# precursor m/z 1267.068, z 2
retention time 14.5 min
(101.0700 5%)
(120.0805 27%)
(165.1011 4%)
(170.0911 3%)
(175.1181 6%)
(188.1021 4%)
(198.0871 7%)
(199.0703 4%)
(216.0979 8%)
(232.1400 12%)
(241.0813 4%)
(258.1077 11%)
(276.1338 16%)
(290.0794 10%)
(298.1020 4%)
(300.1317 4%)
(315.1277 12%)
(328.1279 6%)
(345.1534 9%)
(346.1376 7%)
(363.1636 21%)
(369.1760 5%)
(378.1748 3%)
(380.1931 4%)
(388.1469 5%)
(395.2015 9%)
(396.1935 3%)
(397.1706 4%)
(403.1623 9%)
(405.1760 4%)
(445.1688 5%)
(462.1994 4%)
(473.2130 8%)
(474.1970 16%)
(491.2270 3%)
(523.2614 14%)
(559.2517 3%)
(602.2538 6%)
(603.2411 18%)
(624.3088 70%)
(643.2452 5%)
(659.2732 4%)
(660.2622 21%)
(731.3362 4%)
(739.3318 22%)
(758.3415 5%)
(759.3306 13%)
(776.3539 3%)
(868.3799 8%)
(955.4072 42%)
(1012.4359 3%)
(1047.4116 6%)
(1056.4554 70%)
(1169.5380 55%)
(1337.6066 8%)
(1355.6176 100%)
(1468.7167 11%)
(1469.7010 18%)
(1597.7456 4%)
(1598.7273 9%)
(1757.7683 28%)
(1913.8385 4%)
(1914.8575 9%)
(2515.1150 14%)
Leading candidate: QSFQEGVC[+57.0215]EIWLTSEDTGAYGR (near certain, 99%)
PTMs: carbamidomethylation on C8
Calculated monoisotopic mass: 2532.1227 Da
Backbone bonds with an ion: 17 of 21
Fragment matches: y12 (1355.6176) | y10 (1056.4554) | y6 (624.3088) | y11 (1169.5380) | y9 (955.4072) | y15 (1757.7683) | immonium F (120.0805) | y7 (739.3318) | b3 (363.1636) | b6-NH3 (660.2622) | b5-NH3 (603.2411) | b4-NH3 (474.1970) | int(FQ) (276.1338) | y5 (523.2614) | b7-NH3 (759.3306) | int(QEG) (315.1277) | y2 (232.1400) | int(QE) (258.1077) | y13 (1468.7167) | int(C[+57.0215]E) (290.0794) | y3 (395.2015) | int(C[+57.0215]EI) (403.1623) | b3-H2O (345.1534) | y12-H2O (1337.6066) | y8 (868.3799) | b4-H2O (473.2130) | b2 (216.0979) | b2-H2O (198.0871) | b3-NH3 (346.1376) | y1 (175.1181) | b5-H2O (602.2538) | b9-H2O (1047.4116) | b7-H2O (758.3415) | a1 (101.0700) | int(FQE) (405.1760) | b6-H2O (659.2732) | y14 (1597.7456) | b2-NH3 (199.0703) | a2 (188.1021) | int(FQEG) (462.1994) | b4 (491.2270) | b7 (776.3539) | y3-NH3 (378.1748)

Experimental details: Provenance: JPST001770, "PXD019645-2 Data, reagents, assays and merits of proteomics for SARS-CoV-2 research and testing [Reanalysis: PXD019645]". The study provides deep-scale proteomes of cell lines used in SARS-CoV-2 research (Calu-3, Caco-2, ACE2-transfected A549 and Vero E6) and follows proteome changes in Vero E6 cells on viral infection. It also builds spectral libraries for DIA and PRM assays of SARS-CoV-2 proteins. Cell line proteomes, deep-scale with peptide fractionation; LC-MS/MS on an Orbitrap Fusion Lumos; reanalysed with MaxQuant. Cleavage enzyme: trypsin. Spectrometer: Orbitrap Fusion Lumos.